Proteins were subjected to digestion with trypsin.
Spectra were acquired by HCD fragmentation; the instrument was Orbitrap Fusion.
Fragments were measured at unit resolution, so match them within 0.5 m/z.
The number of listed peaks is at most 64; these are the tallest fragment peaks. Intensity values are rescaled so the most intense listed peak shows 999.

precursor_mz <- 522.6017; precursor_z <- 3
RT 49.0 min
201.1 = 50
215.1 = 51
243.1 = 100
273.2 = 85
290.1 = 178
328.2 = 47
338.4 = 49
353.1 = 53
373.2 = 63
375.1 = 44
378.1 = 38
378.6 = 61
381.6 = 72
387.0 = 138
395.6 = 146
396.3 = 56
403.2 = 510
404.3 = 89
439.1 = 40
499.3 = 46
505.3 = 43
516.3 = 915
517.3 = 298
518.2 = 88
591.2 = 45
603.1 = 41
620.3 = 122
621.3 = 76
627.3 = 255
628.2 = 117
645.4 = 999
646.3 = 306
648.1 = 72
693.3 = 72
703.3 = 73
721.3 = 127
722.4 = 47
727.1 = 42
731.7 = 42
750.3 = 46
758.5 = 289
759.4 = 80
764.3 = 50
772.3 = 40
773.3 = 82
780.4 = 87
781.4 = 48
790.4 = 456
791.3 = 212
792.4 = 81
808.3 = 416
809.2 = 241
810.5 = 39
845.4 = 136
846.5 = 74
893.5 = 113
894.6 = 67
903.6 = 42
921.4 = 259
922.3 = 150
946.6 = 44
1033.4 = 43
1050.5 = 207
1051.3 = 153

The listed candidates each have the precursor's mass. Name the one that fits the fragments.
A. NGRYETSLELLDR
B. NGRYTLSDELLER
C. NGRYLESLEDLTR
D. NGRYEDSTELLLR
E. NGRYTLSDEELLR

Best fit: A

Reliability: 0.99
Peak annotations:
273.2	y2-NH3
290.1	y2
328.2	b3
395.6	b7-H2O(2+)
403.2	y3
404.3	y3 13C
499.3	y4-NH3
516.3	y4
517.3	y4 13C
620.3	b5
627.3	y5-H2O
628.2	y5-H2O 13C
645.4	y5
646.3	y5 13C
703.3	b6-H2O
721.3	b6
722.4	b6 13C
758.5	y6
759.4	y6 13C
790.4	b7-H2O
791.3	b7-H2O 13C
808.3	b7
809.2	b7 13C
845.4	y7
846.5	y7 13C
921.4	b8
922.3	b8 13C
946.6	y8
1033.4	b9-NH3
1050.5	b9